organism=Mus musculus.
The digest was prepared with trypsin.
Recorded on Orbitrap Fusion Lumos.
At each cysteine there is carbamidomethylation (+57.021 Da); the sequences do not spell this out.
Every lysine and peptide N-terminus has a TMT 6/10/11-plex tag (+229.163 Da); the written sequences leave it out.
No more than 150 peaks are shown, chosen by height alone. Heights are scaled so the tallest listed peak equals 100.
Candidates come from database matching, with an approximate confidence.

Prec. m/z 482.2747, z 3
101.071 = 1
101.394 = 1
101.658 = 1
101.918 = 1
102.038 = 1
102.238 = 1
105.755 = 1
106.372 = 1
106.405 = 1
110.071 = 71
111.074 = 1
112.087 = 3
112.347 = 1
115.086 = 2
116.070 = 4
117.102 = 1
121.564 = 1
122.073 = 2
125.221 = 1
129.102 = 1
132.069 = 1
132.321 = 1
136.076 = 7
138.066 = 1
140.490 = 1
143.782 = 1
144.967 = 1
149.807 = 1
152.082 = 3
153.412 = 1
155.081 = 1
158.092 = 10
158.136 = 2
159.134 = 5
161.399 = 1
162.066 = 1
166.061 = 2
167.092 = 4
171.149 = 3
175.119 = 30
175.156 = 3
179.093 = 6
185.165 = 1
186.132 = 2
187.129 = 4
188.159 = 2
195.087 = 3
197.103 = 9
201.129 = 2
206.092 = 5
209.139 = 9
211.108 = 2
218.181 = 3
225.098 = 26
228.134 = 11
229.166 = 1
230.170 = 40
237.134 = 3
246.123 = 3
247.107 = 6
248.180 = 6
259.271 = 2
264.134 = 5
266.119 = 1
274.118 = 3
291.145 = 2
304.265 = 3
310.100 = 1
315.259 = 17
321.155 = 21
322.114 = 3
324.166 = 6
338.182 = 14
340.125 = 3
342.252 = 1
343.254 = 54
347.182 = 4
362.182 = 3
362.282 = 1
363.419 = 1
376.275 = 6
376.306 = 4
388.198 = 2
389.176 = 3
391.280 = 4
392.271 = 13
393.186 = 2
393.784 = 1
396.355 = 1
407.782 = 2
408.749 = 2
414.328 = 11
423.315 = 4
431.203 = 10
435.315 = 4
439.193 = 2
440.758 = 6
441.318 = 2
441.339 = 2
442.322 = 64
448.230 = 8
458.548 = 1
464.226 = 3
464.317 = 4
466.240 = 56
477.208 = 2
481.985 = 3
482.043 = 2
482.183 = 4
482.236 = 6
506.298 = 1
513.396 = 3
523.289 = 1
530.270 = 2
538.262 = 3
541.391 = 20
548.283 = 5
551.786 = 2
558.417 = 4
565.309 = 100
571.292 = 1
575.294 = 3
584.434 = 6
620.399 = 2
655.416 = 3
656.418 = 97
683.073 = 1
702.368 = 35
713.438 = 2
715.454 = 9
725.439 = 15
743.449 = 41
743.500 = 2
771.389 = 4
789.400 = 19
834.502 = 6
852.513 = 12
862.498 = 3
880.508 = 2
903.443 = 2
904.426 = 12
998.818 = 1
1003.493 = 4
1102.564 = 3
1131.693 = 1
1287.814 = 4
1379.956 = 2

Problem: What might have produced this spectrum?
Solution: {"LVVDSHVQYR": 0.99}

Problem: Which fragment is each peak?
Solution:
imm(Q) 101.07
imm(H) 110.07
imm(H) M+1 111.07
imm(R-NH3) 112.09
imm(Y) 136.08
y1-NH3+ 158.09
y1+ 175.12
int. SH-CO 197.10
int. HV-CO 209.14
int. SH 225.10
int. VQ 228.13
tag ion 230.17
int. HV 237.13
a1+ 315.26
y2-NH3+ 321.16
int. DSH-H2O 322.11
int. SHV 324.17
y2+ 338.18
int. DSH 340.13
b1+ 343.25
a2+ 414.33
int. VDSH 439.19
b6++ 440.76
b2+ 442.32
y3-H2O+ 448.23
y3+ 466.24
a3+ 513.40
b3+ 541.39
y4-NH3+ 548.28
y9++ 551.79
y4+ 565.31
b4+ 656.42
y5+ 702.37
a5+ 715.45
b5-H2O+ 725.44
b5+ 743.45
y6-H2O+ 771.39
y6+ 789.40
a6+ 852.51
b6-H2O+ 862.50
b6+ 880.51
y7+ 904.43
y8+ 1003.49
y9+ 1102.56

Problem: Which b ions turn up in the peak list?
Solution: b1, b2, b3, b4, b5 and b6.

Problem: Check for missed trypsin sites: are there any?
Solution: No, none.